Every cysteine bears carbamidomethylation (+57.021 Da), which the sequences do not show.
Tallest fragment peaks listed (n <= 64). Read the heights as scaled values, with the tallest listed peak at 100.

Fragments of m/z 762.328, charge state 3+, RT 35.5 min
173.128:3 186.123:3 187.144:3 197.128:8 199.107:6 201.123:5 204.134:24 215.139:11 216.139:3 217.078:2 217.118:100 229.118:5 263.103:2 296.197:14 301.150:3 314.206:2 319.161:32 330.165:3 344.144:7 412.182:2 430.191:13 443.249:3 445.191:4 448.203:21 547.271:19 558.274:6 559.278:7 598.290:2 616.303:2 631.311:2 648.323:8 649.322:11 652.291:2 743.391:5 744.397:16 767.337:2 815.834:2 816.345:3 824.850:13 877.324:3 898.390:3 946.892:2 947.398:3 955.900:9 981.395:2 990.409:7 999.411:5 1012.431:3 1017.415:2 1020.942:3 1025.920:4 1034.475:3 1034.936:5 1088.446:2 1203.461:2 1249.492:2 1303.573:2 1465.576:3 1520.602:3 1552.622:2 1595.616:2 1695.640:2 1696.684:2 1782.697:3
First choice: KSTESESERPGDTEDFDSAPT
Est. probability: 0.90
Not ruled out: nothing close
Modified residues: none
Molecular formula: C92H141N25O43
Theoretical neutral mass: 2283.9615 Da
Intensity explained: 37%
Bonds covered: 8 of 20
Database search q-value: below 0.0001
From protein: Transposase or inactive derivative (Rmet_3264, Q1LI90)
Location: 227-247
Neutral mass: 2283.962 Da
Stretches of unproven order: K1-R9, P10-D12, T13-E14, P20-T21
Identified fragments: 217.118: y2, 824.850: b15(2+), 955.900: b17(2+), 990.409: b18-18(2+), 199.107: b2-17, 1034.936: b19(2+), 999.411: b18(2+), 1025.920: b19-18(2+), 1034.475: b9, 898.390: b16(2+), 816.345: b15-17(2+), 947.398: b17-18(2+) M+1, 652.291: b12(2+), 946.892: b17-18(2+), 767.337: b14(2+), 1303.573: b12

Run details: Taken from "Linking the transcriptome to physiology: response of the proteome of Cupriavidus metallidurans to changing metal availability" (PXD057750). Sampled organism(s): Cupriavidus metallidurans CH34. Sample details: medium: Tris-buffered mineral salt medium with sodium gluconate. Digestion: trypsin. Spectra from Orbitrap Exploris 480, fragmentation method HCD.